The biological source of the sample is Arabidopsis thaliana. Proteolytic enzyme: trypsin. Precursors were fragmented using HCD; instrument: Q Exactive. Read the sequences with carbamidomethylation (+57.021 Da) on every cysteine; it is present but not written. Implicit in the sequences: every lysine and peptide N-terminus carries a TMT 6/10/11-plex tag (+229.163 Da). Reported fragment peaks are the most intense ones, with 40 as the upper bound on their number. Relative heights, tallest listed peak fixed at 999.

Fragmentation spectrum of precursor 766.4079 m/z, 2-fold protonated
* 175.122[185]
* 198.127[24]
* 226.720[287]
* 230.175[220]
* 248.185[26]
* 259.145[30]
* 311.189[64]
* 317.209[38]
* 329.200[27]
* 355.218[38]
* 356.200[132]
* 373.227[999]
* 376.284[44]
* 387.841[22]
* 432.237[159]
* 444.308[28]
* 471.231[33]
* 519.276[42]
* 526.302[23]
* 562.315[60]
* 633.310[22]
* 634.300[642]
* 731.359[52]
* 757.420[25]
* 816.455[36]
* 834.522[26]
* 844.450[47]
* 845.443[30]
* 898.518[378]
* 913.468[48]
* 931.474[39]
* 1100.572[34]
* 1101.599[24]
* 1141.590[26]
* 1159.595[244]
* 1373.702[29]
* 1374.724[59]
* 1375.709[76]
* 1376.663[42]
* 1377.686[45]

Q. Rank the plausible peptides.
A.
1. SDSDPLSLDPTR (confidence 99%)

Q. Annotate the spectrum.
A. 175.122 y1, 230.175 cleaved tag, 259.145 y2-NH3, 317.209 b1, 355.218 y3-H2O, 356.200 y3-NH3, 373.227 y3, 432.237 b2, 471.231 y4-NH3, 519.276 b3, 526.302 internal PLSLD, 634.300 b4, 731.359 b5, 816.455 a6, 844.450 b6, 845.443 b6 isotope, 898.518 y8, 913.468 b7-H2O, 931.474 b7, 1100.572 y10, 1141.590 b9-H2O, 1159.595 b9

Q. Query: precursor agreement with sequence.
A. Calculation gives m/z 766.3937, hence an error of +18.5 ppm.

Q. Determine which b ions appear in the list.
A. b1, b2, b3, b4, b5, b6, b7 and b9.